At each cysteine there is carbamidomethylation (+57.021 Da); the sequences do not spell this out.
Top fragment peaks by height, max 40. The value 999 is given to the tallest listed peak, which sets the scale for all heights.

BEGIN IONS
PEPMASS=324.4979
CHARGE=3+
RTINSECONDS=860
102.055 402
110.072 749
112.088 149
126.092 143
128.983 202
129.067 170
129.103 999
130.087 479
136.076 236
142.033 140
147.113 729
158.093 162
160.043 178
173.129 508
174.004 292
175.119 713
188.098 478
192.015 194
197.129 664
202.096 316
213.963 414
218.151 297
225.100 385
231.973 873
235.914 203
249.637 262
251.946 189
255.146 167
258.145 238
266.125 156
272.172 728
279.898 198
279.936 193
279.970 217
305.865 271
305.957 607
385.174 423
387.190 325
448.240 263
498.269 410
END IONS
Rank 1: HQHAPEPR
P(correct): 99%
Molecular formula: C41H62N16O12; Theoretical neutral mass: 970.4733 Da; Mass error: -1.5 ppm; Cleavages seen: 5 of 7; Order not shown by the fragments: H1-Q2, P5-E6
Peak assignments: y1 (175.119) | y2 (272.172) | y4 (498.269) | y4^2+ (249.637) | b2 (266.125) | b3^2+ (202.096) | y1-NH3 (158.093) | y2-NH3 (255.146) | b3-H2O (385.174) | imm(E) (102.055) | imm(H) (110.072) | imm(R-NH3) (112.088)

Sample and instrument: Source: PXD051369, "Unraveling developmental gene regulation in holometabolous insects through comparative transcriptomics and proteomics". The sample was taken from Bombyx mori. Developmental time course of the silkworm Bombyx mori covering egg, larval, pupal and adult stages, profiled by paired proteomics and 3' RNA-seq from the same whole-animal samples. Five pooled replicates per timepoint were measured by label-free single-shot proteomics to characterise stage-specific protein dynamics and compare them with transcripts and with Drosophila melanogaster. Enzyme used for proteolysis: trypsin. Instrument: Orbitrap Exploris 480; fragmentation: HCD.